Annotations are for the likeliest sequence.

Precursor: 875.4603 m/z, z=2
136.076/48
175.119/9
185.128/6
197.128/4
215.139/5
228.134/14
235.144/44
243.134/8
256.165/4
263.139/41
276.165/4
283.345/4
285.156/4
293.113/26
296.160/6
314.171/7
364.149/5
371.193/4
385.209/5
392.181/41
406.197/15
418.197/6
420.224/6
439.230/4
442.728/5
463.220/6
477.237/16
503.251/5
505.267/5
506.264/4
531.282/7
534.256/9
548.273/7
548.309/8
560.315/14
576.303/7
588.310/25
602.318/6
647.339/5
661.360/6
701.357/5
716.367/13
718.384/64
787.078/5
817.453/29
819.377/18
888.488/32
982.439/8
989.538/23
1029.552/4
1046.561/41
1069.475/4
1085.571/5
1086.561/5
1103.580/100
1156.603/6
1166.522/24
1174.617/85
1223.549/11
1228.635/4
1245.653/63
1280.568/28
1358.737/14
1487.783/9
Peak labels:
y1 175.119
y2 276.165
y5 560.315
y6 661.360
y7 718.384
y8 817.453
y9 888.488
y10 989.538
y11 1046.561
y12 1103.580
y13 1174.617
y14 1245.653
y15 1358.737
y16 1487.783
b2 263.139
b3 392.181
b4 505.267
b5 576.303
b6 647.339
y7-NH3 701.357
y12-H2O 1085.571
y12-NH3 1086.561
y13-H2O 1156.603
y14-NH3 1228.635
a2 235.144
a5 548.309
int LA 185.128
int EL-CO 215.139
int LN 228.134
int EL 243.134
int LAA 256.165
int GLN 285.156
int YE 293.113
int ELA-H2O 296.160
int ELA 314.171
int ELAA 385.209
int YEL 406.197
int YELA 477.237
immonium Y 136.076
Candidate: VYELAAGGTAVGTGLNTR
Estimated probability: 99%
Close rivals: none close
Modifications: none | Elemental formula: C75H124N22O26 | Theoretical neutral mass: 1748.9057 Da | Precursor mass error: +0.2 ppm | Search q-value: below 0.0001 | Protein match: Fumarate hydratase, mitochondrial (fh, A0A8P4K5Y6) | Organism: Dicentrarchus labrax | Order not shown by the fragments: V1-Y2, G14-N16

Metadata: Species sampled: Dicentrarchus labrax. Experimental condition: material: liver; time: 85 days of feeding. Protease: trypsin. Source instrument: Q Exactive.